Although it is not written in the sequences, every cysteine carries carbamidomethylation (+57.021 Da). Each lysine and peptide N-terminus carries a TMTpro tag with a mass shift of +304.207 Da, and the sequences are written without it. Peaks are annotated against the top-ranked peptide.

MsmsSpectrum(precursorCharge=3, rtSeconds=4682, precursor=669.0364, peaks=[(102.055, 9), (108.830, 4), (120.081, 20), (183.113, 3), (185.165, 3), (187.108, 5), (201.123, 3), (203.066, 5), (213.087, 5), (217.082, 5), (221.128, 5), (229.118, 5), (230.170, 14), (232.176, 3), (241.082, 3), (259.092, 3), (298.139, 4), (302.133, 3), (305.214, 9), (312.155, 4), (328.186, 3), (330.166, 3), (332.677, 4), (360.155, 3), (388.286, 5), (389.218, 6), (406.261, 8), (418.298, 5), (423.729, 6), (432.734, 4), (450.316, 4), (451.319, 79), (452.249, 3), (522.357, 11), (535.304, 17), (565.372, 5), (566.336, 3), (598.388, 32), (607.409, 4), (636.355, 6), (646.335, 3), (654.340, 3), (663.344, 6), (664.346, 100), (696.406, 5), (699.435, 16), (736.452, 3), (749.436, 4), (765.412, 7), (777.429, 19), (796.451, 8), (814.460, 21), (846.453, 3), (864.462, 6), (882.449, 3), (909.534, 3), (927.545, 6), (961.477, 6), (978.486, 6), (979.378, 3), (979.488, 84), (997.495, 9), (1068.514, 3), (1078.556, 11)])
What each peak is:
- immonium E, 102.06
- immonium F, 120.08
- int(IS-H2O), 183.11
- int(IS), 201.12
- int(SD), 203.07
- int(DT), 217.08
- int(LD), 229.12
- int(EE-H2O), 241.08
- int(EE), 259.09
- int(SDV), 302.13
- tag ion, 305.21
- int(EIS-H2O), 312.16
- int(DVL), 328.19
- int(EIS), 330.17
- b1, 406.26
- y1, 451.32
- b2, 535.30
- y2, 598.39
- a3, 636.36
- b3-H2O, 646.34
- b3, 664.35
- y3, 699.44
- a4, 749.44
- b4, 777.43
- y4-H2O, 796.45
- y4, 814.46
- b5-H2O, 846.45
- b5, 864.46
- y5-H2O, 909.53
- y5, 927.55
- b6-H2O, 961.48
- b6, 979.49
- b7, 1078.56
Top candidate: TEEISDVLDTFK
Match probability: 0.99
PTMs: only the fixed ones | Chemical formula: C77[13C]14H147N15[15N]4O30 | Calculated mass: 2004.0912 Da | Backbone bonds with an ion: 11 of 11 | Measured neutral mass: 2004.087 Da

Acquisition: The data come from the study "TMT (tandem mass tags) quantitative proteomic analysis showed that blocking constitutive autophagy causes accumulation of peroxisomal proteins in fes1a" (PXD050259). Source organism: Arabidopsis thaliana. Sample conditions: material: seedlings; medium: MS solid medium. Proteins were proteolysed with trypsin. Instrument: Q Exactive HF; fragmentation: HCD.